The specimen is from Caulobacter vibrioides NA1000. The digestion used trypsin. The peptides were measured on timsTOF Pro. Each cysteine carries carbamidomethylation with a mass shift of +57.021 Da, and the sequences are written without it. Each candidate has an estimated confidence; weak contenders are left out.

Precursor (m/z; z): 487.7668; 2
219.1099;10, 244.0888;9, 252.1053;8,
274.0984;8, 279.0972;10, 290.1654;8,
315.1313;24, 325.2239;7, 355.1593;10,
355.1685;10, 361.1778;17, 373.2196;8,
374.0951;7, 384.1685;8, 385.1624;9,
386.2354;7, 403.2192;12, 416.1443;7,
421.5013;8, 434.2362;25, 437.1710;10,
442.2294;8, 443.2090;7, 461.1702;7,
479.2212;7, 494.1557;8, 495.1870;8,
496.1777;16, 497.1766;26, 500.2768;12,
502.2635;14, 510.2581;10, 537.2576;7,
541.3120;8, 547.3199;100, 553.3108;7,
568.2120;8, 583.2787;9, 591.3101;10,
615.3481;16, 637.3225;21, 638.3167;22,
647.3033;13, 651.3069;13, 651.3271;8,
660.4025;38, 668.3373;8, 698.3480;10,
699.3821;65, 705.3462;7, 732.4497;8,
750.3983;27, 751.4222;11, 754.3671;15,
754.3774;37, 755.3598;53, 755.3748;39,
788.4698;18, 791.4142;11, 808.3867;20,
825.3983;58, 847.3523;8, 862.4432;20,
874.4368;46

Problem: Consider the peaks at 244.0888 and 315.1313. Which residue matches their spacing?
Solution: Gap 71.0425: alanine (A), residue mass 71.0371.

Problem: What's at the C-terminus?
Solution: R, arginine.

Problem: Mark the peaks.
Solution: 434.2362 = y4; 547.3199 = y5; 660.4025 = y6; 788.4698 = y8; 244.0888 = b3; 315.1313 = b4

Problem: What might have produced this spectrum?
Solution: DAGAIIASTR (0.99)

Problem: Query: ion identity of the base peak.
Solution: The ion y5 accounts for m/z 547.3199: the last 5 residues (IASTR), charge 1+.

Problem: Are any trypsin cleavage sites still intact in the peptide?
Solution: Count: 0.

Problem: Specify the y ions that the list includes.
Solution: y4, y5, y6 and y8.